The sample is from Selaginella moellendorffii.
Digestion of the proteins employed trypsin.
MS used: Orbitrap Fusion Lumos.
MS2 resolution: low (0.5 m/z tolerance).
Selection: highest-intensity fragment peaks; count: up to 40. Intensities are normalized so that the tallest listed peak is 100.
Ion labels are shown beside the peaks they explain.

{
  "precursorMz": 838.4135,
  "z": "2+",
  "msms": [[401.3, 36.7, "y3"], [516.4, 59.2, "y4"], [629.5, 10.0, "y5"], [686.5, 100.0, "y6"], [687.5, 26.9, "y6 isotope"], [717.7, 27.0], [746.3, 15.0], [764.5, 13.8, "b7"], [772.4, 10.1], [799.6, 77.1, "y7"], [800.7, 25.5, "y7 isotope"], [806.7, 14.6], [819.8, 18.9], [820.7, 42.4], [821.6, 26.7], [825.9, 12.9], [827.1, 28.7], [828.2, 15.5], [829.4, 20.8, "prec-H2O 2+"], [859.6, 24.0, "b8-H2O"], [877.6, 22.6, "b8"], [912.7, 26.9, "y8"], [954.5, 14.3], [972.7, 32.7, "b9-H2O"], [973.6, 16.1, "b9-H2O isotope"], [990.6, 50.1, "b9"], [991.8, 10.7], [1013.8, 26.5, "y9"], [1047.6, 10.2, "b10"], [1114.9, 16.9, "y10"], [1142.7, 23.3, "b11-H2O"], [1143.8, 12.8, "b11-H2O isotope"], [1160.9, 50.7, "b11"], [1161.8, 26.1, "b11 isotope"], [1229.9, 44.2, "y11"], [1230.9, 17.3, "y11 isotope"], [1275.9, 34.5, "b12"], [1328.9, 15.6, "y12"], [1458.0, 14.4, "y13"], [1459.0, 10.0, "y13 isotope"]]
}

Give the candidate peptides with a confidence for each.
AM[+15.9949]EVDTTILGLDPER
Reliability: 99%
Alternatives: none close

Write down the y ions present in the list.
y3, y4, y5, y6, y7, y8, y9, y10, y11, y12 and y13.